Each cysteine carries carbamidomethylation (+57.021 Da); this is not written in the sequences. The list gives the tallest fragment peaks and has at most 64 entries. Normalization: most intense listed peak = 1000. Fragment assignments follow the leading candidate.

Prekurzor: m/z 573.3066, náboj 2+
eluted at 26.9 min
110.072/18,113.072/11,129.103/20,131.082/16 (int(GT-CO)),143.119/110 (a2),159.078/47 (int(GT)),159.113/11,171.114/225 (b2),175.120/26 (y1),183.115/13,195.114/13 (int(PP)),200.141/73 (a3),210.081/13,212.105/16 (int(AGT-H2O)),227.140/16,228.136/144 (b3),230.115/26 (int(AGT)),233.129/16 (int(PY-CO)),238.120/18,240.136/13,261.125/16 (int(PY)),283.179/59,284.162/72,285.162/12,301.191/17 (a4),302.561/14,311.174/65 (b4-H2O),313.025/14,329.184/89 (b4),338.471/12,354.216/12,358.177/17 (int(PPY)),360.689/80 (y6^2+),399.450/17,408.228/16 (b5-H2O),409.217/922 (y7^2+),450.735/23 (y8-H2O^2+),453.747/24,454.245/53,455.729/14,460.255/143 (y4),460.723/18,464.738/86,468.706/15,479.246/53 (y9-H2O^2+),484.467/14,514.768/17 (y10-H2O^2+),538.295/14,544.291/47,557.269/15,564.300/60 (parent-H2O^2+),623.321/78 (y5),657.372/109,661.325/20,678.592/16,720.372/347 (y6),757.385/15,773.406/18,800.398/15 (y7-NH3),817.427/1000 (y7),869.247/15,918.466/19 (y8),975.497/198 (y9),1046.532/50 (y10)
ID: VAGTPPYPTSR [99%]
Formula: C51H80N14O16; Calculated monoisotopic mass: 1144.5877 Da; Precursor mass error: +9.6 ppm; Intensity explained: 82%; Bond coverage: 8 of 10; Taxon: Homo sapiens; Neutral mass: 1144.599 Da

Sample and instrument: The sample originates from Homo sapiens. Fragmentation | HCD.